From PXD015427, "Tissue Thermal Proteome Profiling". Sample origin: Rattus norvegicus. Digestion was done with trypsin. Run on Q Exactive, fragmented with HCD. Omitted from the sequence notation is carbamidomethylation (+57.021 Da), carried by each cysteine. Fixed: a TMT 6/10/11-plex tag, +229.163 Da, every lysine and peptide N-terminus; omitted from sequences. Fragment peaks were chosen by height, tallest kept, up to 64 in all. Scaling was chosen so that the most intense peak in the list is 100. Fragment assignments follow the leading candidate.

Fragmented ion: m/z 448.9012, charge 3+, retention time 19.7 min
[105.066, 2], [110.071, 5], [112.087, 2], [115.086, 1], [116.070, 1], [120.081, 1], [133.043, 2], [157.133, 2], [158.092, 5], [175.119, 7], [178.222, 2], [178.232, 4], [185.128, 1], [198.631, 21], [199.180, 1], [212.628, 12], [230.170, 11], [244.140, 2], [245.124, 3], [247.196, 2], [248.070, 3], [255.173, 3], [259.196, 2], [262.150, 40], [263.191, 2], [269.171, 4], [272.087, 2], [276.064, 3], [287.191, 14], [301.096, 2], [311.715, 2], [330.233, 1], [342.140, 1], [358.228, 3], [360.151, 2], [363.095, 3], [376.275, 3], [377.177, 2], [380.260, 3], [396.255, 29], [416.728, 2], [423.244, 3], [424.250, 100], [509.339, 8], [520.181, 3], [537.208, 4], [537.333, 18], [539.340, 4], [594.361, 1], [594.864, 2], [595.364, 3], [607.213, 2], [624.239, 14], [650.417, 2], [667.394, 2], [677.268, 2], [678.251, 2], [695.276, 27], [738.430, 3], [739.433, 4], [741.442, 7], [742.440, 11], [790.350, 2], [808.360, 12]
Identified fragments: 175.119 y1, 262.150 y2, 377.177 y3, 537.208 y4, 624.239 y5, 695.276 y6, 808.360 y7, 287.191 b1, 424.250 b2, 212.628 b2(2+), 537.333 b3, 269.171 b3(2+), 650.417 b4, 158.092 y1-NH3, 244.140 y2-H2O, 245.124 y2-NH3, 360.151 y3-NH3, 520.181 y4-NH3, 607.213 y5-NH3, 677.268 y6-H2O, 678.251 y6-NH3, 790.350 y7-H2O, 259.196 a1, 396.255 a2, 509.339 a3, 157.133 int. LA-CO, 185.128 int. LA, 248.070 int. SC, 276.064 int. CD, 363.095 int. SCD, 110.071 Imm-H, 112.087 Imm-R-NH3, 133.043 Imm-C(cam), 230.170 tag ion
Proposed peptide: GHILASCDSR
Posterior probability: 99%
Monoisotopic mass: 1343.6819 Da | Mass error: -0.1 ppm | Intensity explained: 78% | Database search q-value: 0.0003 | Protein match: Spag16 protein (Spag16, B0BMX7) | Protein positions: 211-220 | Precursor neutral mass: 1343.682 Da | Residues whose order the peaks leave open: none